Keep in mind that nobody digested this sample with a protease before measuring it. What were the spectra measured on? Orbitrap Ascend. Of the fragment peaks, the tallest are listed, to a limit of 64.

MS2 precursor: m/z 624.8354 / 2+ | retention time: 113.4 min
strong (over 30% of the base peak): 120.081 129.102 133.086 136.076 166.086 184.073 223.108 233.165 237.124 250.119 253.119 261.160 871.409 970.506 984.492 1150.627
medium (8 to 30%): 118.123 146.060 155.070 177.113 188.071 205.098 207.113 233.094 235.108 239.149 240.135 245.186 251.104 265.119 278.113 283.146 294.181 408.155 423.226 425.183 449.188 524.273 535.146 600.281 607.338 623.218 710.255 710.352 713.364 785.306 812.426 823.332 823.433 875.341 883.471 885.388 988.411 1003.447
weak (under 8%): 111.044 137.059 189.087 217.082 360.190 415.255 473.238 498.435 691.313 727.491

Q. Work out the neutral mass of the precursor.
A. The calculation (m/z − 1.00728) × 2 returns 1247.656 Da.

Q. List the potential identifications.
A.
1. SEFVHIVAISF (prob. 99%)

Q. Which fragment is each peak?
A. 120.081: F immonium; 166.086: y1; 189.087: a2; 217.082: b2; 235.108: y2-H2O; 253.119: y2; 600.281: b5; 713.364: b6; 812.426: b7; 883.471: b8

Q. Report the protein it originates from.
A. Probable phospholipid-transporting ATPase IIA (ATP9A, O75110), residues 948 to 958.

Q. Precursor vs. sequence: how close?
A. Error +1.0 ppm vs. calculated m/z 624.8348.

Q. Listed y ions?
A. y1 and y2.

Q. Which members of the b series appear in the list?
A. b2, b5, b6, b7 and b8.